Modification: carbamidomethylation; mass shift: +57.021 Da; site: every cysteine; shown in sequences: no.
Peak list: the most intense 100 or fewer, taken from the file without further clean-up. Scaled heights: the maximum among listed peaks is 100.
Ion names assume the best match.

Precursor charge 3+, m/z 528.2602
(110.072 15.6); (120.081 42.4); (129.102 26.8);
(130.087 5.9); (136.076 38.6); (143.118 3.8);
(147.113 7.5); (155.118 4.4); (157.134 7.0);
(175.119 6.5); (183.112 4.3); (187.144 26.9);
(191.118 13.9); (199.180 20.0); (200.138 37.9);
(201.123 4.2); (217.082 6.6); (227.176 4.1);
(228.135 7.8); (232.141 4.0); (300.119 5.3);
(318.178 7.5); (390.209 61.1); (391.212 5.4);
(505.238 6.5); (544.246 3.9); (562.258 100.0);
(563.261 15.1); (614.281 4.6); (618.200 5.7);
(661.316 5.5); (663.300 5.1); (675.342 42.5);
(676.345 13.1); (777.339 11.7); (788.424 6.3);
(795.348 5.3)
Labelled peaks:
  136.076 Y immonium
  175.119 y1
  199.180 internal LI-CO
  200.138 a2
  217.082 internal TD
  227.176 internal LI
  228.135 b2
  232.141 y2
  390.209 y4
  391.212 y4 isotope
  505.238 y5
  544.246 y6-H2O
  562.258 y6
  563.261 y6 isotope
  614.281 b6-H2O
  675.342 y7
  676.345 y7 isotope
  777.339 b7-H2O
  788.424 y8
  795.348 b7
Putative IDs:
1) NITDTSYLIGDGTGR, 99%
PTMs: none; Bond coverage: 8 of 14; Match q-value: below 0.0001; From protein: UDP-N-acetylmuramate--L-alanine ligase (murC, Q8DSP4); Protein's organism: Streptococcus mutans; Measured neutral mass: 1581.759 Da; Order not shown by the fragments: N1-I2, T3-Y7, G12-T13

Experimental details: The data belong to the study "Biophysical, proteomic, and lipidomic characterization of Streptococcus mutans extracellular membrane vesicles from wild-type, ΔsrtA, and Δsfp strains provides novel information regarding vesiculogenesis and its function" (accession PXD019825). Species sampled: Streptococcus mutans serotype C. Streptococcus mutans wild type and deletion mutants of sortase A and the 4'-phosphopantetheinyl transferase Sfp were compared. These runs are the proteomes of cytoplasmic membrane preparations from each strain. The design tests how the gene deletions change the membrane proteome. Experimental condition: material: cytoplasmic membrane; medium: Terleckyj defined medium; genotype: srtA deletion. Protein digestion was performed with trypsin. Source instrument: Q Exactive HF.